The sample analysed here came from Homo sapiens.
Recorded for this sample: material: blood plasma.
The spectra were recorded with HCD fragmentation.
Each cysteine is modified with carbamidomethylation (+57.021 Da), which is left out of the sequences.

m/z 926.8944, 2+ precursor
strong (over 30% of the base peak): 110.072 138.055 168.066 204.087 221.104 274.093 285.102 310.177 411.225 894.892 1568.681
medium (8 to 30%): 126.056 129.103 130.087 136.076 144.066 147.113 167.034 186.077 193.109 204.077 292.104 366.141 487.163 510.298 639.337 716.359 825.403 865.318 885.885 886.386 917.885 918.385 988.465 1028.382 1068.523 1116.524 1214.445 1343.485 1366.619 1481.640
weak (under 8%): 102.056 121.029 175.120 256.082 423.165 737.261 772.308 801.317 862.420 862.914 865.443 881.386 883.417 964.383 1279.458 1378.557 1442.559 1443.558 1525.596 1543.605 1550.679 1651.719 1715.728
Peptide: HM(ox)SDSYQYGEEVTYK (prob. 0.99)
Modifications: oxidation on M2 | Formula: C80H113N19O30S | Monoisotopic mass: 1851.7621 Da | Precursor error: +6.5 ppm | Intensity explained: 61% | Cleavages seen: 12 of 14 | Source protein: Complement factor H (CFH, P08603) | Location: 944-958 | Organism: Homo sapiens | Measured neutral mass: 1851.774 Da
Peaks accounted for:
- 102.06: immonium E
- 110.07: immonium H
- 129.10: y1-H2O
- 130.09: y1-NH3
- 136.08: immonium Y
- 147.11: y1
- 221.10: b2-CH4SO
- 285.10: b2
- 310.18: y2
- 411.23: y3
- 423.17: b4-CH4SO
- 487.16: b4
- 510.30: y4
- 639.34: y5
- 737.26: b6
- 772.31: b13++
- 801.32: b7-CH4SO
- 825.40: y7
- 865.32: b7
- 894.89: prec-CH4SO++
- 917.89: prec-H2O++
- 918.39: prec-NH3++
- 964.38: b8-CH4SO
- 988.47: y8
- 1028.38: b8
- 1116.52: y9
- 1214.45: b10
- 1343.49: b11
- 1366.62: y11
- 1378.56: b12-CH4SO
- 1442.56: b12
- 1443.56: b12 13C
- 1481.64: y12
- 1525.60: b13-H2O
- 1543.61: b13
- 1550.68: y13-H2O
- 1568.68: y13
- 1651.72: y14-CH4SO
- 1715.73: y14